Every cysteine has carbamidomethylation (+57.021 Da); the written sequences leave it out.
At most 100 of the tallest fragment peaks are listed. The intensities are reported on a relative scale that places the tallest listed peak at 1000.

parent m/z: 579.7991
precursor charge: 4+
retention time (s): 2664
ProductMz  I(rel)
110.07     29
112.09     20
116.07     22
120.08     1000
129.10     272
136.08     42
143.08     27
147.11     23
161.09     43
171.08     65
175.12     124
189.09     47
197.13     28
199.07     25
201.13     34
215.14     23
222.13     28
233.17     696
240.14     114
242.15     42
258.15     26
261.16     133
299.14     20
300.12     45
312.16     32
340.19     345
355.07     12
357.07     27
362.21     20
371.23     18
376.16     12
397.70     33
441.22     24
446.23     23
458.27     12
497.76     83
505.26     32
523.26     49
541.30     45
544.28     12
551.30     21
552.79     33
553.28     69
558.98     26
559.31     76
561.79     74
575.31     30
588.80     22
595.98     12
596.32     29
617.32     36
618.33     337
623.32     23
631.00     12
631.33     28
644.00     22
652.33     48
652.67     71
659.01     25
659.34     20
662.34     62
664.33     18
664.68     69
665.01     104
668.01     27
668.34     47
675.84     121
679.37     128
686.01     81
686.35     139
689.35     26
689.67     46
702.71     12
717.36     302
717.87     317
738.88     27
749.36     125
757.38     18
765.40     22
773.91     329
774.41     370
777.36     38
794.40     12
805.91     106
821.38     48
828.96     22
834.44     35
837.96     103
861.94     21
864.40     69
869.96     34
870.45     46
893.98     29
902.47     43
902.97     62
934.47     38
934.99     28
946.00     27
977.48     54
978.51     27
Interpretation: FLTSEKLM[+15.9949]DLQLSDSNFRR
Match probability: 0.99
Formula: C100H162N28O33S
Mass error: +4.0 ppm
Explained intensity: 79%
Protein: THO complex subunit 1 (THOC1, Q96FV9)
Residues: 301-319
Species: Homo sapiens
Measured neutral mass: 2315.167 Da
Explained peaks: 112.09: imm. R-NH3 | 120.08: imm. F | 161.09: int TS-CO | 171.08: int TS-H2O | 175.12: y1 | 189.09: int TS | 197.13: int LT-H2O | 201.13: int LS | 215.14: int LT | 233.17: a2 | 240.14: int EK-H2O | 242.15: int LQ | 258.15: int EK | 261.16: b2 | 340.19: y5(2+) | 362.21: b3 | 371.23: int EKL | 376.16: int LM[+15.9949]D | 397.70: y6(2+) | 441.22: y7(2+) | 446.23: int TSEK | 458.27: int SEKL | 497.76: y8(2+) | 552.79: y9-H2O(2+) | 553.28: y9-NH3(2+) | 561.79: y9(2+) | 575.31: y4-NH3 | 588.80: b10-H2O(2+) | 618.33: y10(2+) | 623.32: y15(3+) | 652.33: y16(3+) | 652.67: y16(3+)+i | 662.34: y5-NH3 | 675.84: y11(2+) | 679.37: y5 | 686.01: y17(3+) | 686.35: y17(3+)+i | 689.35: b6-NH3 | 717.36: y12-CH4SO(2+) | 717.87: y12-CH4SO(2+)+i | 749.36: y12(2+) | 773.91: y13-CH4SO(2+) | 774.41: y13-CH4SO(2+)+i | 777.36: y6-NH3 | 794.40: y6 | 805.91: y13(2+) | 837.96: y14-CH4SO(2+) | 864.40: y7-NH3 | 869.96: y14(2+) | 870.45: y14(2+)+i | 902.47: y15-CH4SO(2+) | 902.97: y15-CH4SO(2+)+i | 934.47: y15(2+) | 977.48: y8-NH3

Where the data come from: In terms of species, the sample is from Homo sapiens. Proteolytic enzyme: trypsin. Precursor fragmentation: HCD.